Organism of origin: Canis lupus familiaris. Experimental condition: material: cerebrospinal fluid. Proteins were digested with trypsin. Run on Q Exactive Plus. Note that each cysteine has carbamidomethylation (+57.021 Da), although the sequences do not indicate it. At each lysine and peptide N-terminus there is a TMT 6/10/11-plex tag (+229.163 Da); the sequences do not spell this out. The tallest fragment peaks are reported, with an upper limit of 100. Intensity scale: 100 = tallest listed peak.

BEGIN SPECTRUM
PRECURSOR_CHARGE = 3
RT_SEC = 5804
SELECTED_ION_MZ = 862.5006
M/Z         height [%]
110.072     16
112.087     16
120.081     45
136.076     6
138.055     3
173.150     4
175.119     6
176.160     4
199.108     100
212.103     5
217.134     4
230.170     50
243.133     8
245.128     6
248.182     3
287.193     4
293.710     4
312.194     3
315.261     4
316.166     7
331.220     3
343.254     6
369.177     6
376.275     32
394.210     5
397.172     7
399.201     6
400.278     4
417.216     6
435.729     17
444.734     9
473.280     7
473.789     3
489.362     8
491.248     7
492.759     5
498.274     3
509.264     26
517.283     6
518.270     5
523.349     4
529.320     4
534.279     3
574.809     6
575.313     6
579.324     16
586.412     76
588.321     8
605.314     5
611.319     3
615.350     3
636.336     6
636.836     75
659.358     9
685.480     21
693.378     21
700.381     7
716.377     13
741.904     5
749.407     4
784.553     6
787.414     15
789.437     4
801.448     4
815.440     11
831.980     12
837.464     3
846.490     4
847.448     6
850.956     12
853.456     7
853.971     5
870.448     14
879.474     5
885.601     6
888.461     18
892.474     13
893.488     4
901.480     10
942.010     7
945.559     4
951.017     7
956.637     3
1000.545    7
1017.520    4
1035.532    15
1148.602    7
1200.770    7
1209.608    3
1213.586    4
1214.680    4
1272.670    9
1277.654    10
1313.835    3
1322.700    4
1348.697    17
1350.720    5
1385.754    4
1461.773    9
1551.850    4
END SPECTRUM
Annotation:
120.081  imm F
217.134  PF-CO internal
230.170  tag ion
245.128  PF internal
293.710  y3^2
316.166  PFA internal
331.220  b1
376.275  y1
417.216  PFAT internal
473.280  b4^2
489.362  y2
491.248  b2
579.324  b6^2
586.412  y3
615.350  CPK internal
636.836  b7^2
685.480  y4
693.378  b8^2
741.904  b9^2
784.553  y5
815.440  b10^2
850.956  b11^2
885.601  y6
892.474  b12-H2O^2
901.480  b12^2
942.010  b13-H2O^2
945.559  b4
951.017  b13^2
956.637  y7
1000.545  b14^2
1200.770  y9
1272.670  b7
1313.835  y10
1385.754  b8
Suggested sequence: TCPKPDDIPFATVVPLK, probability 0.99
PTMs: only the fixed ones; Calculated monoisotopic mass: 2584.4907 Da; Precursor error: -4.2 ppm; Backbone bonds with an ion: 14 of 16; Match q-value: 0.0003; Source protein: Beta-2-glycoprotein 1 (APOH, P33703); Protein's organism: Canis lupus; Measured neutral mass: 2584.480 Da